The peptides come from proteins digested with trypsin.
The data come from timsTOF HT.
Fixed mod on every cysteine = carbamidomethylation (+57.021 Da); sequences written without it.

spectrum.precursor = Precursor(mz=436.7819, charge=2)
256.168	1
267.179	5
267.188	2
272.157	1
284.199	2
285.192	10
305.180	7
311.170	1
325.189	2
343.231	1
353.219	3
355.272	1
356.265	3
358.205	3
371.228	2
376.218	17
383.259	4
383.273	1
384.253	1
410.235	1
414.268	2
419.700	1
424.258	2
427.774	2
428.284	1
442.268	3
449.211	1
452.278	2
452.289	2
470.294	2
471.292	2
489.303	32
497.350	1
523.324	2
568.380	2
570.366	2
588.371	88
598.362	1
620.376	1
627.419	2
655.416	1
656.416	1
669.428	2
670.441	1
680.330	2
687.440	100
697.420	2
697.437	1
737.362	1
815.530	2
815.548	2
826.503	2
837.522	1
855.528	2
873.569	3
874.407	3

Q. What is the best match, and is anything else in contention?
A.
- GKVVIASAK, 0.99

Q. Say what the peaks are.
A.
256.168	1 ?
267.179	5 b3-H2O
267.188	2 ?
272.157	1 ?
284.199	2 ?
285.192	10 b3
305.180	7 y3
311.170	1 ?
325.189	2 ?
343.231	1 ?
353.219	3 ?
355.272	1 ?
356.265	3 ?
358.205	3 y4-H2O
371.228	2 internal VIAS
376.218	17 y4
383.259	4 ?
383.273	1 ?
384.253	1 ?
410.235	1 ?
414.268	2 ?
419.700	1 ?
424.258	2 ?
427.774	2 prec-H2O^2
428.284	1 ?
442.268	3 ?
449.211	1 ?
452.278	2 ?
452.289	2 ?
470.294	2 ?
471.292	2 y5-H2O
489.303	32 y5
497.350	1 b5
523.324	2 ?
568.380	2 b6
570.366	2 y6-H2O
588.371	88 y6
598.362	1 ?
620.376	1 ?
627.419	2 a7
655.416	1 b7
656.416	1 ?
669.428	2 y7-H2O
670.441	1 ?
680.330	2 ?
687.440	100 y7
697.420	2 ?
697.437	1 ?
737.362	1 ?
815.530	2 y8
815.548	2 ?
826.503	2 ?
837.522	1 ?
855.528	2 ?
873.569	3 ?
874.407	3 ?

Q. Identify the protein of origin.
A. T9SS C-terminal target domain-containing protein (D1631_01045, A0A3M7TCE3), residues 249 to 257; the same sequence is also encoded elsewhere (other genes: 1).